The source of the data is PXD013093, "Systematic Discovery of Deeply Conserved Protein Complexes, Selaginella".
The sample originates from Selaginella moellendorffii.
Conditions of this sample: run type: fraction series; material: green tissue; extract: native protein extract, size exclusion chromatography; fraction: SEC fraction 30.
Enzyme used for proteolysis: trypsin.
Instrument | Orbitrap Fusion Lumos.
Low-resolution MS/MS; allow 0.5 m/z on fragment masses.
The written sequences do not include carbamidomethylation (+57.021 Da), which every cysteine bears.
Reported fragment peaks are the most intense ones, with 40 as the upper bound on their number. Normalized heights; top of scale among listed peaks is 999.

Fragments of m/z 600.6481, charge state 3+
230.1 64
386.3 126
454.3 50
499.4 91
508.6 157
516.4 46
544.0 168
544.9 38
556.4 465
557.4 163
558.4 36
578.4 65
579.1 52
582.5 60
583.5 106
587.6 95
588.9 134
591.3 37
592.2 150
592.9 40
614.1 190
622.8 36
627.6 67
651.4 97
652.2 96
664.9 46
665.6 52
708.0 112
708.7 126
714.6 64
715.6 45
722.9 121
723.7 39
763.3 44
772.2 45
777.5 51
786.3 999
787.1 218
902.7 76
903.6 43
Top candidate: EQVDPLGYLASAGIRPN - very high, 99%
Mods: none
Formula: C79H126N22O26
Error: +0.6 ppm
Backbone bonds with an ion: 10 of 16
Measured neutral mass: 1798.922 Da
Specificity: one end was not made by the enzyme
Order taken from the database: E1-Q2, D4-Y8, P16-N17
Peak assignments: {"386.3": "y3", "454.3": "b4-H2O", "499.4": "y4", "508.6": "b9^2+", "544.0": "b10^2+", "556.4": "y5", "557.4": "y5 isotope", "578.4": "b11-H2O^2+", "587.6": "b11^2+", "614.1": "b12-H2O^2+", "627.6": "y6", "651.4": "b13^2+", "708.0": "b14^2+", "714.6": "y7", "722.9": "y14^2+", "772.2": "y15^2+", "786.3": "b15^2+", "902.7": "b8", "903.6": "b8 isotope"}